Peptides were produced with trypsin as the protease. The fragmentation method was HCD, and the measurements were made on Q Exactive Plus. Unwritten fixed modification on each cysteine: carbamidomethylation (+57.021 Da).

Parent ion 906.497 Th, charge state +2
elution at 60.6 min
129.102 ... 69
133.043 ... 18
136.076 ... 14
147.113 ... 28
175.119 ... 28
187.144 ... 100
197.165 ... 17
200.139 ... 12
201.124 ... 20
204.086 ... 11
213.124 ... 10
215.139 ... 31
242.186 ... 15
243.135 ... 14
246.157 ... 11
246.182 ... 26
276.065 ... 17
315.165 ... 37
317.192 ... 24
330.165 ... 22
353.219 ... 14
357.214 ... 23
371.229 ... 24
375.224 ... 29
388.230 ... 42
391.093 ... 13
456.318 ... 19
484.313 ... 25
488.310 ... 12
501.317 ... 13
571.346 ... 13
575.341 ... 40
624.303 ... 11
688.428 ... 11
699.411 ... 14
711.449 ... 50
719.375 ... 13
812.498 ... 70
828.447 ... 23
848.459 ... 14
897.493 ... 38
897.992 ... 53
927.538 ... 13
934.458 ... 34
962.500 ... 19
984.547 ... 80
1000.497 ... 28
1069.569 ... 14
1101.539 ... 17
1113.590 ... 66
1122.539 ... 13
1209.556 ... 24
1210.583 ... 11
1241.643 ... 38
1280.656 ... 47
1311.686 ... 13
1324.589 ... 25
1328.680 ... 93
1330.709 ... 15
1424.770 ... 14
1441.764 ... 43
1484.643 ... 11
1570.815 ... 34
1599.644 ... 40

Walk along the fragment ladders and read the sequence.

Precursor (2+) at m/z 906.497: neutral mass 1810.979 Da.

The y series is read from the C-terminus and starts from water plus a proton (19.018):
y1 175.119: +156.101 = R
y2 246.157: +71.038 = A
y3 317.192: +71.035 = A
y4 388.230: +71.038 = A
y5 501.317: +113.087 = L/I
y7 711.449: +210.132 = a gap that fits L/I + P (order open)
y8 812.498: +101.049 = T
y9 927.538: +115.040 = D
y10 984.547: +57.009 = G
y11 1113.590: +129.043 = E
y12 1241.643: +128.053 = Q
y13 1328.680: +87.037 = S
y14 1441.764: +113.084 = L/I
y15 1570.815: +129.051 = E
From the final y ion to the whole peptide (MH+): 241.17 = a gap that fits K + L/I (order open)

b series (read from the N-terminus; start 1.007, a proton):
b2 242.186: +241.179 = a gap that fits K + L/I (order open)
b3 371.229: +129.043 = E
b4 484.313: +113.084 = L/I
b5 571.346: +87.033 = S
b6 699.411: +128.065 = Q
b7 828.447: +129.036 = E
b9 1000.497: +172.050 = a gap that fits D + G (order open)
b10 1101.539: +101.042 = T
b12 1311.686: +210.147 = a gap that fits L/I + P (order open)
b13 1424.770: +113.084 = L/I

Putting the steps together: [gap 241.179]ELSQEGDT[gap 210.147]LAAAR. This is not a full sequence. L stands for leucine or isoleucine, which have the same mass.

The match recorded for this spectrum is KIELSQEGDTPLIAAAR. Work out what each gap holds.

241.179 Da is KI, whose residues add up to 241.179.
210.147 Da is PL, whose residues add up to 210.137.
The peptide's calculated mass is 1810.979 Da.

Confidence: 0.99
Ion assignments: {"y1": 175.12, "y2": 246.16, "y3": 317.19, "y4": 388.23, "y5": 501.32, "y7": 711.45, "y8": 812.50, "y9": 927.54, "y10": 984.55, "y11": 1113.59, "y12": 1241.64, "y13": 1328.68, "y14": 1441.76, "y15": 1570.82, "b2": 242.19, "b3": 371.23, "b4": 484.31, "b5": 571.35, "b6": 699.41, "b7": 828.45, "b9": 1000.50, "b10": 1101.54, "b12": 1311.69, "b13": 1424.77, "b3-18": 353.22, "a4": 456.32, "parent-18^2": 897.49, "parent-17^2": 897.99, "int(LS)": 201.12, "int(IE)": 243.14}
Probably co-isolated: TIDCDSCNCLSIEVK (2+), giving y1 147.11, b2 215.14, y2 246.18, b3 330.17, y3 375.22, y4 488.31, y5 575.34, y6 688.43, y7 848.46, y8 962.50, y10 1209.56, y11 1324.59, y13 1599.64